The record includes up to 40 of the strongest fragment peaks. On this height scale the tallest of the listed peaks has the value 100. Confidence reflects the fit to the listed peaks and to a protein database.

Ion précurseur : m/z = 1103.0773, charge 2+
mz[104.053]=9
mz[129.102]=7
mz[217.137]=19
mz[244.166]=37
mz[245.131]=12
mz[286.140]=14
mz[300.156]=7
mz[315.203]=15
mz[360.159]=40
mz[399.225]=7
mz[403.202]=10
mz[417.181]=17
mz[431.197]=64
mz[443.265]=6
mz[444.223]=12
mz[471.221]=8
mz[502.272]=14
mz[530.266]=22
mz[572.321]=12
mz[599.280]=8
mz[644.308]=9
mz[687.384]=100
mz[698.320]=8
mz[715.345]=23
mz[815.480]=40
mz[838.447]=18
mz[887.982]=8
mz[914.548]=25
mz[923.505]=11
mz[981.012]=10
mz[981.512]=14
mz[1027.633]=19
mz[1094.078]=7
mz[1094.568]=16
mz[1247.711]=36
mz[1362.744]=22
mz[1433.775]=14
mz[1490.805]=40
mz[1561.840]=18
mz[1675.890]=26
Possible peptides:
* MIDAVNAGADGYIVKPFQAPK	very high
Mods: none
Chemical formula: C100H157N25O29S
Monoisotopic mass: 2204.1300 Da
Intensity explained: 94%
Bond coverage: 16 of 20
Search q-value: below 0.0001
Protein match: Chemotaxis protein CheY (cheY, Q6LYQ5)
Precursor neutral mass: 2204.140 Da
Residues whose order the peaks leave open: M1-I2, G11-Y12, P16-F17, P20-K21
Interpreted peaks:
104.053	Imm-M
129.102	y1-H2O
217.137	a2
244.166	y2
245.131	b2
286.140	internal DAV
300.156	internal IDA
315.203	y3
360.159	b3
399.225	internal IDAV
403.202	a4
431.197	b4
443.265	y4
444.223	internal PFQA
502.272	a5
530.266	b5
644.308	b6
687.384	y6
698.320	b7-NH3
715.345	b7
815.480	y7
838.447	y16 2+
887.982	y17 2+
914.548	y8
923.505	y18 2+
981.012	y19 2+
981.512	y19 2+ M+1
1027.633	y9
1094.078	prec-H2O 2+
1094.568	prec-NH3 2+
1247.711	y11
1362.744	y12
1433.775	y13
1490.805	y14
1561.840	y15
1675.890	y16

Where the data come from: Organisms in this study: Nitratidesulfovibrio vulgaris str. Hildenborough and Methanococcus maripaludis S2. Recorded for this sample: treatment: monoculture; material: whole cells; medium: CCMA medium, anaerobic, 37 °C; time: stationary phase. The peptides come from proteins digested with trypsin. Fragmentation was carried out by HCD, with Orbitrap Exploris 480 as the instrument.